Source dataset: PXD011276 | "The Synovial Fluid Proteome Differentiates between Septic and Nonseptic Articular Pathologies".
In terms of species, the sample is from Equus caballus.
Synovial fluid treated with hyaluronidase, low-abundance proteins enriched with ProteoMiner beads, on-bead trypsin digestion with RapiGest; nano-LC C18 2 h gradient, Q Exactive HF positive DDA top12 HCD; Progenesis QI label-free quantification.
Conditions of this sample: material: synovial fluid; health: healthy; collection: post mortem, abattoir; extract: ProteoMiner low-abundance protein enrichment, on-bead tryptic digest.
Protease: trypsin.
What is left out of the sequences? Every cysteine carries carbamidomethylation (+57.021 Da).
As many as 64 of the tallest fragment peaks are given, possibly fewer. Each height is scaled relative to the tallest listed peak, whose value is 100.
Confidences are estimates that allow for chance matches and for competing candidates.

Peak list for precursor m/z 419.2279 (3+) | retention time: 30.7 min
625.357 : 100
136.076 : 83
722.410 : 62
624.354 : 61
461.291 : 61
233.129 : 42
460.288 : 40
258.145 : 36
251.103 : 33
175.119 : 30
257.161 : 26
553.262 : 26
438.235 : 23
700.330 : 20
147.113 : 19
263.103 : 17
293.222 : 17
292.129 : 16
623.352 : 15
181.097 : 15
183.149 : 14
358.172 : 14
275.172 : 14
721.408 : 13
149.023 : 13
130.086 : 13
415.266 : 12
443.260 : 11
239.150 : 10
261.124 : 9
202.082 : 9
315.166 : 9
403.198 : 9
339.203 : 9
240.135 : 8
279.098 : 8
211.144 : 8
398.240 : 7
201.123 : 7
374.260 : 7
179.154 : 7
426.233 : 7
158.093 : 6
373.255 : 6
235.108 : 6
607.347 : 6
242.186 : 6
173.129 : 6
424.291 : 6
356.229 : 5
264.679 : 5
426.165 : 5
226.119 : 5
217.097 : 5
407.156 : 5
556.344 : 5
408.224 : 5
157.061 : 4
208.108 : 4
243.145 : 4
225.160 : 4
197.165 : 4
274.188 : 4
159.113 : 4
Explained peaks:
ion	m/z
y1	147.113
y2	275.172
y3	438.235
y4	553.262
y5	700.330
b2	242.186
b3	356.229
b4	443.260
b5	556.344
y1-NH3	130.086
y2-H2O	257.161
y2-NH3	258.145
b2-NH3	225.160
b3-NH3	339.203
b4-NH3	426.233
a4	415.266
int(NSL)	315.166
int(DYQ)	407.156
int(FDY)	426.165
immonium Y	136.076
Leading candidate: LKNSLFDYQK [99%]
PTMs: none; Chemical formula: C58H90N14O17; Monoisotopic mass: 1254.6608 Da; Mass error: +0.8 ppm; Protein: Fibrinogen alpha chain (FGA, A0A3Q2HTG2); Observed mass: 1254.662 Da